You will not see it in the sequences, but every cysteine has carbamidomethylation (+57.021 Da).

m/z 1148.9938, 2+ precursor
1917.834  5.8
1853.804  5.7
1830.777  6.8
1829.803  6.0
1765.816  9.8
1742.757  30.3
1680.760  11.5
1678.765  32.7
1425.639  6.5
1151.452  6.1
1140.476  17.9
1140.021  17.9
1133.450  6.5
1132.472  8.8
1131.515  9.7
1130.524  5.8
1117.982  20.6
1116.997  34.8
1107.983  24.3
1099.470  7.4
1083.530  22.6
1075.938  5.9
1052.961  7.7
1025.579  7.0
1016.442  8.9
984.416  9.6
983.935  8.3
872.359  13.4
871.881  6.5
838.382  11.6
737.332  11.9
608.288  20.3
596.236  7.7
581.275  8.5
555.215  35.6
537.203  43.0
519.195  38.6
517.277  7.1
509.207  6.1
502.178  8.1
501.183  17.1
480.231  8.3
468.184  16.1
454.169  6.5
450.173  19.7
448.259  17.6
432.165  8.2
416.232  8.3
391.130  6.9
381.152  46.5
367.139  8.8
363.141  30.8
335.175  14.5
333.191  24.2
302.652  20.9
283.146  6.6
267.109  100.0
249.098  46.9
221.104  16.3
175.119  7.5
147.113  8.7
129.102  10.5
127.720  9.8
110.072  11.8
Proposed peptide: EHNSSPGYYDGRYW[Trp->Kynurenin]TM[Oxidation]WK
ID confidence: 85%
Alternative assignments: none of these 15%
Mods: oxidation to kynurenine on W14 and oxidation on M16; Chemical formula: C103H137N27O32S; Calculated mass: 2295.9644 Da; Intensity explained: 60%; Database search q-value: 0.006; Neutral mass: 2295.973 Da; Residues whose order the peaks leave open: E1-H2, P6-Y8, Y9-W14
Peak assignments:
110.072 imm H
129.102 y1-H2O
147.113 y1
249.098 b2-H2O
267.109 b2
333.191 y2
363.141 b3-H2O
381.152 b3
416.232 y3-CH4SO
450.173 b4-H2O
468.184 b4
480.231 y3
509.207 b9-H2O^2+
517.277 y4-CH4SO
537.203 b5-H2O
555.215 b5
581.275 y4
596.236 internal PGYYD
871.881 y13^2+
872.359 b8
1075.938 b17^2+
1083.530 y8-CH4SO
1116.997 precursor-CH4SO^2+
1140.476 precursor-NH3^2+
1425.639 y10
1678.765 y13-CH4SO
1742.757 y13
1829.803 y14

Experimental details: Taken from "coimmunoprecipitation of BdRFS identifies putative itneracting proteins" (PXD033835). Organism(s): Brachypodium distachyon. Conditions of this sample: material: leaf; health: healthy; extract: co-immunoprecipitation eluate, in-gel trypsin digest. The digesting enzyme was trypsin. Setup: Q Exactive HF, HCD.